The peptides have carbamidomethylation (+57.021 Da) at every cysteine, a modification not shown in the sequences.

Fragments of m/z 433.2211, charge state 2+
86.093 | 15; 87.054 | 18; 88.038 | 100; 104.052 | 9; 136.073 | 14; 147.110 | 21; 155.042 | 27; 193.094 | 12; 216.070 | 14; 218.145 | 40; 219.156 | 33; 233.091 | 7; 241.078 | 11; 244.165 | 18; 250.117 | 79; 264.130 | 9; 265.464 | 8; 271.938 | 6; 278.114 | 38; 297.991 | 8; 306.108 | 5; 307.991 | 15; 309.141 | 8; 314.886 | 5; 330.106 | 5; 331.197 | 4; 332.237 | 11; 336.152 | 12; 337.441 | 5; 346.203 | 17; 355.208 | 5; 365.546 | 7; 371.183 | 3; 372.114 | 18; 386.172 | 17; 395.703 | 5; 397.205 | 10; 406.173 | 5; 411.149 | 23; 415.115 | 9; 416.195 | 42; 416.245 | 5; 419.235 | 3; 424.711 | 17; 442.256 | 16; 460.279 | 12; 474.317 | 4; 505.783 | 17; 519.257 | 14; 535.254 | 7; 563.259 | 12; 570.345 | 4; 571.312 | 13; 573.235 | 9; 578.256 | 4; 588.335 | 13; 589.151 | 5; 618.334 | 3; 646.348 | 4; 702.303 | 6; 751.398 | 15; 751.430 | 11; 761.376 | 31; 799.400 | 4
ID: NYQELAK (fairly high, 90%)
PTMs: none | Theoretical neutral mass: 864.4341 Da | Mass error: -7.5 ppm | Matched intensity: 23% | Bond coverage: 3 of 6 | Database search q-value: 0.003 | From protein: 5-formyltetrahydrofolate cyclo-ligase (L484_008940, W9QDX8) | Protein positions: 97-103 | Neutral mass: 864.428 Da | Residues the ladder does not order: E4-K7
Matched peaks: a1+ at 87.054, a2+ at 250.117, b2+ at 278.114, b3+ at 406.173, prec-NH3++ at 424.711, y4+ at 460.279, y5-NH3+ at 571.312, y5+ at 588.335, b6-NH3+ at 702.303, y6+ at 751.398

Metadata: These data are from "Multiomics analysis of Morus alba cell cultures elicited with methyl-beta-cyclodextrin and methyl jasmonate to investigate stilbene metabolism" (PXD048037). Organism: Morus alba. Conditions of this sample: material: suspension culture cells; extract: total protein, phenol extraction, tryptic digest. The proteins had been digested by trypsin. MS2 spectra: CID, acquired on 6550 iFunnel Q-TOF LC/MS.